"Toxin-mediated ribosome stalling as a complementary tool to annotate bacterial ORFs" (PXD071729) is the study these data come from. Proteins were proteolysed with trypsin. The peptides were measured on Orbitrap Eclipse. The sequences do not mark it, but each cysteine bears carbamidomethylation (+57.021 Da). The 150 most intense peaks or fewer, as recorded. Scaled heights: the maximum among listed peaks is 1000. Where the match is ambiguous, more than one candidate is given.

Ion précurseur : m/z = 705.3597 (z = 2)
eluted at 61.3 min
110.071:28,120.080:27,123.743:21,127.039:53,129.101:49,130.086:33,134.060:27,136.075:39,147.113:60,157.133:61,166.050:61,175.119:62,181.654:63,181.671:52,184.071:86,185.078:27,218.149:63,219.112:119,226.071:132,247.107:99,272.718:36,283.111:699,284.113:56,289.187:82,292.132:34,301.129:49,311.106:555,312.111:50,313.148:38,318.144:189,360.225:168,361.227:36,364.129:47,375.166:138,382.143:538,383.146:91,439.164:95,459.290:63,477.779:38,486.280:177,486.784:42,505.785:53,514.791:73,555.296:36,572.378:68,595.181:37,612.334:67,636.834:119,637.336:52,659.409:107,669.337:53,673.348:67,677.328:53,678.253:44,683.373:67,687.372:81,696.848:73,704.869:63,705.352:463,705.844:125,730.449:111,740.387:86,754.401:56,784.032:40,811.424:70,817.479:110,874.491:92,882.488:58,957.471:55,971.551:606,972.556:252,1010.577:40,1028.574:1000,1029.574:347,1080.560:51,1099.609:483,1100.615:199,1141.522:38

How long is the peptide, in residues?
15 residues long.

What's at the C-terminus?
Lysine [K].

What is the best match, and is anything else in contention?
M(ox)YAGPGSASLVAAAK (confidence 99%)

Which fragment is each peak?
147.113: y(1)
218.149: y(2)
289.187: y(3)
360.225: y(4)
459.290: y(5)
572.378: y(6)
659.409: y(7)
730.449: y(8)
817.479: y(9)
971.551: y(11)
486.280: y(11)^2+
1028.574: y(12)
514.791: y(12)^2+
1099.609: y(13)
311.106: b(2)
382.143: b(3)
439.164: b(4)
129.101: y(1)-H2O
130.086: y(1)-NH3
505.785: y(12)-H2O^2+
247.107: b(2)-CH4SO
318.144: b(3)-CH4SO
364.129: b(3)-H2O
375.166: b(4)-CH4SO
283.111: a(2)
696.848: precursor-NH3^2+
292.132: int(YAG)
313.148: int(PGSA)
136.075: immonium Y
284.113: a(2) isotope
312.111: b(2) isotope
361.227: y(4) isotope
383.146: b(3) isotope
486.784: y(11)^2+ isotope
972.556: y(11) isotope
1029.574: y(12) isotope
1100.615: y(13) isotope

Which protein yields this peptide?
Uncharacterized PPE family protein PPE19 (PPE19, P9WI25), residues 16 to 30.

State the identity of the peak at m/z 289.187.
Ion: y(3). m/z: 289.187. Corresponds to the last 3 residues (AAK), charge 1+.

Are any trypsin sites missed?
Zero missed sites.